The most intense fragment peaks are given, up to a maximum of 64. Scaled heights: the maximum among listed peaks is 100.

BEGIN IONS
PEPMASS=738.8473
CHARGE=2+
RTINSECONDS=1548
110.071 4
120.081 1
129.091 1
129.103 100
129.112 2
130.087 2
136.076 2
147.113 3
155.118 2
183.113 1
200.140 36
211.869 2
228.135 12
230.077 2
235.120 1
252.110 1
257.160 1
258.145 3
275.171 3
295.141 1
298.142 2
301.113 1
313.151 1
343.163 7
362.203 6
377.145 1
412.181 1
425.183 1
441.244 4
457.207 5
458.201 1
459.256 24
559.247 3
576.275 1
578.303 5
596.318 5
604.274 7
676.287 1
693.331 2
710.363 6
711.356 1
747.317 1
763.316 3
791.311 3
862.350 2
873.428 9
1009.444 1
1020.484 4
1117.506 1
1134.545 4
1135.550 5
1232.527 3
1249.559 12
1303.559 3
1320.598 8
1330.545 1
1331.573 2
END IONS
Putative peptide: [Carbamidomethyl]-VADNFYNHPSQK [90%]
Mods: carbamidomethylation on the N-terminus
Formula: C65H93N19O21
Calculated monoisotopic mass: 1475.6793 Da
Intensity explained: 91%
Backbone bonds with an ion: 11 of 11
From protein: UDP-N-acetylmuramoyl-L-alanyl-D-glutamate--2,6-diaminopimelate ligase (murE, Q182Z8)
Protein positions: 90-101
Protein's organism: Clostridioides difficile
Neutral mass: 1475.680 Da
Order not fixed by the main ion series: none
Peak labels: {"imm. H": 110.071, "imm. F": 120.081, "a1": 129.103, "y1-17": 130.087, "imm. Y": 136.076, "y1": 147.113, "a2": 200.140, "b2": 228.135, "DN internal": 230.077, "HP internal": 235.120, "NH internal": 252.110, "y2-18": 257.160, "y2-17": 258.145, "y2": 275.171, "PSQ-18 internal": 295.141, "ADN internal": 301.113, "PSQ internal": 313.151, "b3": 343.163, "y3": 362.203, "DNF internal": 377.145, "NFY internal": 425.183, "y4-18": 441.244, "b4": 457.207, "y4": 459.256, "y9-17^2": 559.247, "a5": 576.275, "y5-18": 578.303, "y5": 596.318, "b5": 604.274, "y6-17": 693.331, "y6": 710.363, "y7": 873.428, "y8": 1020.484, "y9-17": 1117.506, "y9": 1134.545, "y9 isotope": 1135.550, "y10-17": 1232.527, "y10": 1249.559, "y11-17": 1303.559, "y11": 1320.598}

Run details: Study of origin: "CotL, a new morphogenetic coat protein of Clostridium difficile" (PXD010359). The biological source of the sample is Clostridioides difficile 630. Proteolysis was carried out with trypsin. Fragmentation was carried out by HCD, with Q Exactive HF as the instrument.